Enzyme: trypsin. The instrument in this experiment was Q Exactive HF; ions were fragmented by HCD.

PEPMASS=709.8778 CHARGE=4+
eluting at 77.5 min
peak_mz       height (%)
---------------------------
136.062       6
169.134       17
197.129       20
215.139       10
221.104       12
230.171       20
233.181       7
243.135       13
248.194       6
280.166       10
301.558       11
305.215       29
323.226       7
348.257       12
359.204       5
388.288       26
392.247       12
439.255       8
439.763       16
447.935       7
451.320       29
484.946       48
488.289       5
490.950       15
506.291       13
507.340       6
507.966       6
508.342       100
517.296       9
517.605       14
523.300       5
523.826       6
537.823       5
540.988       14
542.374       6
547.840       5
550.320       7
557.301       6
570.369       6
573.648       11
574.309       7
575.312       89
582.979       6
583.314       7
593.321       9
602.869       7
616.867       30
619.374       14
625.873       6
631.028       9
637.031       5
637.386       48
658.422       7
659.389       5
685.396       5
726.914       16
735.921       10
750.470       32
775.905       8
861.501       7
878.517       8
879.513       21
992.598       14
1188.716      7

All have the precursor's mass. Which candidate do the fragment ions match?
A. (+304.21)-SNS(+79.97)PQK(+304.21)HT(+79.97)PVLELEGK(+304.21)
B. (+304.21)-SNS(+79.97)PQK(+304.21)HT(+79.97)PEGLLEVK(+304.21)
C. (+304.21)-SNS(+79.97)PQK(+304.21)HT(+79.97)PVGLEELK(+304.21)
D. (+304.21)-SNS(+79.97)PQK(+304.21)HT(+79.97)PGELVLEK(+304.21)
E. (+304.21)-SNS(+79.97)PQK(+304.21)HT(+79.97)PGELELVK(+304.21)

Final answer: A, (+304.21)-SNS(+79.97)PQK(+304.21)HT(+79.97)PVLELEGK(+304.21). Matched b and y fragment ions: 9 for A, 4 for B, 5 for C, 4 for D and 4 for E.

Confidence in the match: almost certain
Marked peaks: 169.134 (int(PV-CO)) | 197.129 (int(PV)) | 215.139 (int(LE-CO)) | 243.135 (int(LE)) | 305.215 (whole tag) | 392.247 (b1+) | 439.255 (int(PVLE)) | 451.320 (y1+) | 488.289 (y6-NH3++) | 506.291 (b2+) | 508.342 (y2+) | 537.823 (y7-NH3++) | 542.374 (int(K(+304.21)H-CO)) | 570.369 (int(K(+304.21)H)) | 575.312 (b3-H3PO4+) | 616.867 (b6-H3PO4++) | 619.374 (y3-H2O+) | 637.386 (y3+) | 658.422 (int(PQK(+304.21))) | 685.396 (b7-H3PO4++) | 750.470 (y4+) | 775.905 (b8-H3PO4++) | 861.501 (y5-H2O+) | 879.513 (y5+) | 992.598 (y6+) | 1188.716 (y8+)